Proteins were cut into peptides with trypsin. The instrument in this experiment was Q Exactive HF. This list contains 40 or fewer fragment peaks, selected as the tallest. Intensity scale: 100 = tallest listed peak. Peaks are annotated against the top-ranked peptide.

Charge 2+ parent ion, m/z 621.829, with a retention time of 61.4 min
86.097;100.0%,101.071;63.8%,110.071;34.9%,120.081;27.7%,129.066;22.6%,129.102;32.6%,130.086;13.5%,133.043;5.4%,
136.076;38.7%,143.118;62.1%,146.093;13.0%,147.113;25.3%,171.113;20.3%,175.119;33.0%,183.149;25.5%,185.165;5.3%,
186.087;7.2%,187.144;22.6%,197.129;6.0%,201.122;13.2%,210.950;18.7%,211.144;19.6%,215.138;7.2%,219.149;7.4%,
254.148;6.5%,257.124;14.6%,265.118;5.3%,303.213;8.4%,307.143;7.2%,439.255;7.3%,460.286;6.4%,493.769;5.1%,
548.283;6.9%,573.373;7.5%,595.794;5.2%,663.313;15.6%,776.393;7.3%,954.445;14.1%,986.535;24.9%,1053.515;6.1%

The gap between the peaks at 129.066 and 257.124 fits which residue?
gap=128.058; residue=glutamine (Q); residue mass=128.059

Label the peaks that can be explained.
147.11 y1 +K, 548.28 y4 +C(+57.02)IQ, 663.31 y5 +D, 776.39 y6 +I, 986.54 y8 +PL, 493.77 y8++, 129.07 b2 +AG, 257.12 b3 +Q, 129.10 y1-H2O, 130.09 y1-NH3, 101.07 a2, 439.26 internal-PLID, 86.10 L/I immonium, 133.04 C(cam) immonium

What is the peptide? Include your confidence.
AGQPLIDC(+57.02)IQK - very high, 99%

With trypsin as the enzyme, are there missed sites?
None.

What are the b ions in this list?
b2 and b3.

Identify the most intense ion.
m/z 86.097 = L/I immonium; the immonium ion of leucine or isoleucine.

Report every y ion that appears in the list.
y1, y4, y5, y6 and y8.